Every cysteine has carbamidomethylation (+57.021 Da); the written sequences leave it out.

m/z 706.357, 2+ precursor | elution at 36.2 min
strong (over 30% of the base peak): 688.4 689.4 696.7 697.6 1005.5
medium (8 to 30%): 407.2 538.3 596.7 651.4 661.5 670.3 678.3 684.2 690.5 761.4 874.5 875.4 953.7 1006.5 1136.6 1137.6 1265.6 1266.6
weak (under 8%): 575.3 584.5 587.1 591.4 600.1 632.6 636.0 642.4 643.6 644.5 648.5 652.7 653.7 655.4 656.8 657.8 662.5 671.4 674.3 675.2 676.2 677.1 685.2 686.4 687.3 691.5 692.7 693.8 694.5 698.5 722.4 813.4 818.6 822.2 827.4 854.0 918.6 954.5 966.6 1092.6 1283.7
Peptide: YREQLALMMEK
Certainty: secure, 99%
Chemical formula: C61H102N16O18S2; Calculated mass: 1410.6999 Da; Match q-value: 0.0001; Protein match: Cilia- and flagella-associated protein 53 (CFAP53, A8IRJ7); Residues: 317-327; Taxon: Chlamydomonas reinhardtii; Order not shown by the fragments: Y1-R2, E3-L5
Identified fragments: 407.2 is y3 +MEK; 538.3 is y4 +M; 651.4 is y5 +L; 722.4 is y6 +A; 1092.6 is y9 +EQL; 761.4 is b6; 874.5 is b7 +L; 1005.5 is b8 +M; 1136.6 is b9 +M; 1265.6 is b10 +E; 697.6 is precursor-H2O++; 875.4 is b7 M+1; 1006.5 is b8 M+1; 1137.6 is b9 M+1; 1266.6 is b10 M+1

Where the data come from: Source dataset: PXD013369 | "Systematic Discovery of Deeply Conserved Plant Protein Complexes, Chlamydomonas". Taxon: Chlamydomonas reinhardtii. Co-fractionation mass spectrometry (CF-MS) of Chlamydomonas reinhardtii native protein extracts, used to find conserved plant protein complexes. Whole-organism extract of strain UTEX 90 was separated by size exclusion and by ion exchange chromatography. An attempted nuclear extract of the cell-wall-less strain UTEX 2337 was separated by size exclusion. Each fraction was analysed by LC-MS/MS. Digestion enzyme: trypsin. Fragmented by CID. The fragment scans are low resolution (about ±0.5 m/z).